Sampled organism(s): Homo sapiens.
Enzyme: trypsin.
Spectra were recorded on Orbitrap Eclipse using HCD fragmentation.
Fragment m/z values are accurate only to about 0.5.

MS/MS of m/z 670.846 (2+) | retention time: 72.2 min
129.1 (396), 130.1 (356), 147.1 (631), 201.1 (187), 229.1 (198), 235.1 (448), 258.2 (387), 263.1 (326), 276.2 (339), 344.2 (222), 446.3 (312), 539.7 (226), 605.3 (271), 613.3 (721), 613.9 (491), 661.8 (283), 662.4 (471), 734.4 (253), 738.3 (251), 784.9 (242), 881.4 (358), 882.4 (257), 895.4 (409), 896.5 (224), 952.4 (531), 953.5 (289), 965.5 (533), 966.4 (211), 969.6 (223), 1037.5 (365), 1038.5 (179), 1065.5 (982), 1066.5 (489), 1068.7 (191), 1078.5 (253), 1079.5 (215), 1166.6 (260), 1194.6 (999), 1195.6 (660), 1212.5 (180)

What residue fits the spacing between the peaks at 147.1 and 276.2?
The separation is 129.1, consistent with glutamate (E) at residue mass 129.0.

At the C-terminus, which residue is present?
That is lysine (K).

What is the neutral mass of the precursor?
1339.677 Da [(m/z − 1.00728) × 2].

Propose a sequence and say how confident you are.
DFISRFEGLEK
Probability correct: 99%
Alternatives: nothing close

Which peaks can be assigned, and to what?
y1-H2O at 129.1, y1 at 147.1, a2 at 235.1, y2-H2O at 258.2, b2 at 263.1, y2 at 276.2, y4 at 446.3, y9^2 at 539.7, y10^2 at 613.3, parent-H2O^2 at 661.8, b7 at 895.4, b7 13C at 896.5, b8 at 952.4, b8 13C at 953.5, y8 at 965.5, y8 13C at 966.4, b9 at 1065.5, b9 13C at 1066.5, y9 at 1078.5, y9 13C at 1079.5, a10 at 1166.6, b10 at 1194.6, b10 13C at 1195.6

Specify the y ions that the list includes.
y1, y2, y4, y8, y9 and y10.

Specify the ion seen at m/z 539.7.
Identity of m/z 539.7: y9^2 - the last 9 residues (ISRFEGLEK), charge 2+.

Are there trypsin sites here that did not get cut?
Uncut after R5; total 1.